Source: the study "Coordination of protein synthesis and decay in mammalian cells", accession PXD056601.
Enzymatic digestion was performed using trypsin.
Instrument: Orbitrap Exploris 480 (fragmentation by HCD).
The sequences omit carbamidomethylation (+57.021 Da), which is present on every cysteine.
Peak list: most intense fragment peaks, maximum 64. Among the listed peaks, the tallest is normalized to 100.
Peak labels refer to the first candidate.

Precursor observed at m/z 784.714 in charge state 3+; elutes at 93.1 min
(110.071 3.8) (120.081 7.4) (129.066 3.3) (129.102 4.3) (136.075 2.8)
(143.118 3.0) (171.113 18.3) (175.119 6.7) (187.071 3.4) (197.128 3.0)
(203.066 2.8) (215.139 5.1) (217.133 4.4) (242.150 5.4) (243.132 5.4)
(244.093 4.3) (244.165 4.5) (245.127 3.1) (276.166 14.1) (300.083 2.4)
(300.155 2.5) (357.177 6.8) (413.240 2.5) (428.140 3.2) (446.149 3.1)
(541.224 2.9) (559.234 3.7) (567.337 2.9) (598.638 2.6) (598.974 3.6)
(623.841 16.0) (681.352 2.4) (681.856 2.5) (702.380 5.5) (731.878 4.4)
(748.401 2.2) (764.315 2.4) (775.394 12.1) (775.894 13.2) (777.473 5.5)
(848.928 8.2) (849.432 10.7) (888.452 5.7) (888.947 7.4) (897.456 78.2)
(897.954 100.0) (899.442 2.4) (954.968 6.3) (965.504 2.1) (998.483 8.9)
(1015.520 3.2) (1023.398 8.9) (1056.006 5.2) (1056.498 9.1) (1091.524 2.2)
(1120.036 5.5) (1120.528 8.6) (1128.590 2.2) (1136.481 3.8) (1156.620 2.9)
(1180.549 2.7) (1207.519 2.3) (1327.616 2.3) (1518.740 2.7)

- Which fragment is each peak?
  897.954 [y16++ iso1], 897.456 [y16++], 171.113 [b2], 623.841 [y11++], 276.166 [y2], 775.894 [y14++ iso1], 775.394 [y14++], 849.432 [y15++ iso1], 998.483 [y18++], 1120.528 [y21++ iso1], 848.928 [y15++], 120.081 [immonium F], 888.947 [y16-NH3++], 357.177 [b4], 175.119 [y1], 954.968 [y17++], 888.452 [y16-H2O++], 1120.036 [y21++], 702.380 [y6], 242.150 [b3], 1056.006 [y19++], 215.139 [internal-TL], 217.133 [internal-PF-CO], 731.878 [y13++], 244.093 [internal-GAD], 559.234 [b6], 187.071 [internal-AD], 129.066 [internal-GA], 1015.520 [y9-NH3], 245.127 [internal-PF], 197.128 [internal-TL-H2O], 143.118 [a2], 541.224 [b6-H2O], 203.066 [internal-DS], 681.856 [y12++ iso1], 681.352 [y12++], 1207.519 [b12], 1128.590 [y10-NH3], 1091.524 [y20++]

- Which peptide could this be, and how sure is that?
    LGADSDPFSTDTLSSRPLSETR (confidence 99%)

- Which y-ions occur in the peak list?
  y1, y2, y6, y11, y12, y13, y14, y15, y16, y17, y18, y19, y20 and y21.